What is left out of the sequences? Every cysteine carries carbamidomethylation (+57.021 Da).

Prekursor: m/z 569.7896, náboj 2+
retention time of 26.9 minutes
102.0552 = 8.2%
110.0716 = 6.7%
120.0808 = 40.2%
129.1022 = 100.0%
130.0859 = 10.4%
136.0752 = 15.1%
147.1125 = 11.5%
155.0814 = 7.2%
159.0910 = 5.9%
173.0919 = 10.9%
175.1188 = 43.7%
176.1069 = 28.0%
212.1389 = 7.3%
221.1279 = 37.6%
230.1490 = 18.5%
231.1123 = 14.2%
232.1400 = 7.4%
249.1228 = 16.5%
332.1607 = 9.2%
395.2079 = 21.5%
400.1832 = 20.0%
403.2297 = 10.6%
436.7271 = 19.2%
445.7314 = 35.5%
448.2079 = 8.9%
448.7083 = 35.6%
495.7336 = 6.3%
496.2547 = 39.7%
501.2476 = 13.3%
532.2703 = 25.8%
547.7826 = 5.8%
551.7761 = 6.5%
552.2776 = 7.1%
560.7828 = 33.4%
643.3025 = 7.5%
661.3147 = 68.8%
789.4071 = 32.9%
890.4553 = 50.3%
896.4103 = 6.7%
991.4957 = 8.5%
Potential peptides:
1) FTTKEEIDR [confident]
Chemical formula: C49H79N13O18
Mass error: -1.7 ppm
Intensity explained: 64%
Measured neutral mass: 1137.565 Da
Order not shown by the fragments: I7-D8
Assignments:
E immonium	102.0552
F immonium	120.0808
y1	175.1188
int. TK-18	212.1389
a2	221.1279
int. TK	230.1490
b2-18	231.1123
b2	249.1228
b3-18	332.1607
y6^2	395.2079
y3	403.2297
y7-18^2	436.7271
y7^2	445.7314
y8^2	496.2547
y4	532.2703
precursor-18^2	560.7828
y5-18	643.3025
y5	661.3147
y6	789.4071
y7	890.4553
y8	991.4957

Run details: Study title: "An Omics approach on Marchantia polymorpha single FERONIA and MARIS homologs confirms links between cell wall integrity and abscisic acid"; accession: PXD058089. Derived from Marchantia polymorpha. Experimental condition: run type: fraction series; material: thallus with rhizoids; pooled conditions: Tak-1, Tak-2, Mpfer-1, Mpmri-1; extract: strong cation exchange fractionation; fraction: SCX fraction 7. Enzyme used for proteolysis: trypsin. The instrument was Q Exactive Plus, and the fragmentation method was HCD.